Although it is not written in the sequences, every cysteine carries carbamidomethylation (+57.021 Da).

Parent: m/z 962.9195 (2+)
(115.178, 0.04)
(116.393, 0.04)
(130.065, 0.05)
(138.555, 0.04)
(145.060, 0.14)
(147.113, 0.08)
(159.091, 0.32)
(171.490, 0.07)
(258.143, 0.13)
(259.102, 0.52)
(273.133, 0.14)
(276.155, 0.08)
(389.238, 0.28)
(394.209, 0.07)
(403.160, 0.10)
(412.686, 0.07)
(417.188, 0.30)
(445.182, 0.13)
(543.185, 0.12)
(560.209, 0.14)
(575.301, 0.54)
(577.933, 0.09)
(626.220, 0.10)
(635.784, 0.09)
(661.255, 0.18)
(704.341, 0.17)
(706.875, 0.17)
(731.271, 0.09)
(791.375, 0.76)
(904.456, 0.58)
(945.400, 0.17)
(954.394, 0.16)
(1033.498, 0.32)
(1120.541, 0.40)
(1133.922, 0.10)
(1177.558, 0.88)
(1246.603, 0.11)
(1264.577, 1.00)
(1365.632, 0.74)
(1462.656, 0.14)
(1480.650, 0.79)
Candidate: SGNWDTSGSELSEGELEK (confidence 0.99)
Modifications: none
Elemental formula: C79H121N21O35
Mass error: -4.6 ppm
Explained intensity: 87%
Bond coverage: 15 of 17
Observed mass: 1923.824 Da
Labelled peaks: 147.113 (y1 +K); 276.155 (y2 +E); 389.238 (y3 +L); 575.301 (y5 +GE); 704.341 (y6 +E); 791.375 (y7 +S); 904.456 (y8 +L); 1033.498 (y9 +E); 1120.541 (y10 +S); 1177.558 (y11 +G); 1264.577 (y12 +S); 1365.632 (y13 +T); 1480.650 (y14 +D); 145.060 (b2 +SG); 259.102 (b3 +N); 445.182 (b4 +W); 560.209 (b5 +D); 661.255 (b6 +T); 258.143 (y2-H2O); 1462.656 (y14-H2O); 543.185 (b5-NH3); 731.271 (b7-NH3); 417.188 (a4); 954.394 (prec-NH3^2+); 403.160 (int WDT); 159.091 (W immonium)

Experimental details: Species sampled: Homo sapiens. The spectra were recorded with HCD fragmentation.